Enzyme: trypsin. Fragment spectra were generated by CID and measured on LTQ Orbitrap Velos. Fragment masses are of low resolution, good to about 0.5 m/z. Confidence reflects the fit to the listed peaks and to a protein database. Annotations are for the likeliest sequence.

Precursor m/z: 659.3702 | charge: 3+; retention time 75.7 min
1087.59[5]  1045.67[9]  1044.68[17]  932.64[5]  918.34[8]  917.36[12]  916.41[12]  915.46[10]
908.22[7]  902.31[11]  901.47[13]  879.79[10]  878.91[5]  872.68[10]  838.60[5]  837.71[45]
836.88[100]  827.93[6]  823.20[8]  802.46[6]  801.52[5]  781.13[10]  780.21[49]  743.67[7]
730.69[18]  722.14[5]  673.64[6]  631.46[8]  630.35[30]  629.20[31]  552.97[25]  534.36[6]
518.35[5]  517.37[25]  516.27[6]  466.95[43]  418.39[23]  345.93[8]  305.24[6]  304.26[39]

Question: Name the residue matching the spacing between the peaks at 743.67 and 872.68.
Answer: The gap amounts to 129.01; the matching residue is glutamate (E) at residue mass 129.04.

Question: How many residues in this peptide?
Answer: 14 residues in total.

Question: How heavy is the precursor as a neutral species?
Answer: Multiplying (m/z − 1.00728) by 3 gives a neutral mass of 1975.089 Da.

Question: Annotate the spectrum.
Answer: y(2) (304.26), y(4) (534.36), y(5)++ (345.93), y(7) (932.64), y(7)++ (466.95), y(9)++ (552.97), y(12)++ (730.69), y(13)++ (780.21), b(1) (418.39), b(2) (517.37), b(4) (743.67), b(5) (872.68), b(7) (1044.68), b(12)++ (836.88), b(13)++ (901.47), y(4)-H2O (516.27), y(6)-H2O (801.52), y(6)-NH3 (802.46), y(9)-NH3 (1087.59), b(2) isotope (518.35), b(7) isotope (1045.67)

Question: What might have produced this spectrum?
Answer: (+304.21)-LVIIEGDLERTEER
Posterior probability: 0.99

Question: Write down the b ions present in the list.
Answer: b1, b2, b4, b5, b7, b12 and b13.

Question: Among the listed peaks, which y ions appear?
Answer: y2, y4, y5, y7, y9, y12 and y13.